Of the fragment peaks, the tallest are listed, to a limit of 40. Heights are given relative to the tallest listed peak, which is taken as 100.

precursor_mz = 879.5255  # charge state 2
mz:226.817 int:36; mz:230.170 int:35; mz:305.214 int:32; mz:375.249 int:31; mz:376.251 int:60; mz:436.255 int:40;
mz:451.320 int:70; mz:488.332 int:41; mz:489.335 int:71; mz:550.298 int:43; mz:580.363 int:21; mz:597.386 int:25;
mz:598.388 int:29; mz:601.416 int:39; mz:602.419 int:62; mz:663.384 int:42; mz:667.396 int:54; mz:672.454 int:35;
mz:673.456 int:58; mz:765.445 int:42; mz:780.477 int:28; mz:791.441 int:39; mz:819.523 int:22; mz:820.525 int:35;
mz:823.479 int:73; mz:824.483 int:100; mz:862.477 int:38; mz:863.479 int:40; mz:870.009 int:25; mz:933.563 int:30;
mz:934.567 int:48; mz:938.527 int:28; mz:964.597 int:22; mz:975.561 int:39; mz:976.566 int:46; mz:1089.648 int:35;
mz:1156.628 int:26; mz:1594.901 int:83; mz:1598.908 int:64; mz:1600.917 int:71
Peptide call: (tmtpro)-ALIAFNPEFK(tmtpro), 99%
Elemental formula: C72[13C]14H134N14[15N]4O20
Theoretical neutral mass: 1757.0373 Da
Precursor error: -0.5 ppm
Backbone bonds with an ion: 8 of 9
Protein's organism: Bdellovibrio bacteriovorus
Order taken from the database: P7-E8
Ion assignments:
mz:226.817 int:36 = ?; mz:230.170 int:35 = ?; mz:305.214 int:32 = cleaved tag; mz:375.249 int:31 = ?; mz:376.251 int:60 = b1; mz:436.255 int:40 = ?;
mz:451.320 int:70 = y1; mz:488.332 int:41 = ?; mz:489.335 int:71 = b2; mz:550.298 int:43 = ?; mz:580.363 int:21 = ?; mz:597.386 int:25 = ?;
mz:598.388 int:29 = y2; mz:601.416 int:39 = ?; mz:602.419 int:62 = b3; mz:663.384 int:42 = ?; mz:667.396 int:54 = ?; mz:672.454 int:35 = ?;
mz:673.456 int:58 = b4; mz:765.445 int:42 = ?; mz:780.477 int:28 = ?; mz:791.441 int:39 = ?; mz:819.523 int:22 = ?; mz:820.525 int:35 = b5;
mz:823.479 int:73 = ?; mz:824.483 int:100 = y4; mz:862.477 int:38 = ?; mz:863.479 int:40 = ?; mz:870.009 int:25 = ?; mz:933.563 int:30 = ?;
mz:934.567 int:48 = b6; mz:938.527 int:28 = y5; mz:964.597 int:22 = ?; mz:975.561 int:39 = ?; mz:976.566 int:46 = ?; mz:1089.648 int:35 = ?;
mz:1156.628 int:26 = y7; mz:1594.901 int:83 = ?; mz:1598.908 int:64 = ?; mz:1600.917 int:71 = ?

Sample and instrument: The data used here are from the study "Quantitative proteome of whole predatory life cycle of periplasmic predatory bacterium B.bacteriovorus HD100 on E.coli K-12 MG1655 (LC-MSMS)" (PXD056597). The biological material was derived from Bdellovibrio bacteriovorus HD100. Recorded for this sample: strain: HD100 and K-12 MG1655; material: cell pellet; genotype: wild type; medium: Ca/HEPES buffer. Protease for the digest: trypsin. MS instrument: Orbitrap Fusion Lumos.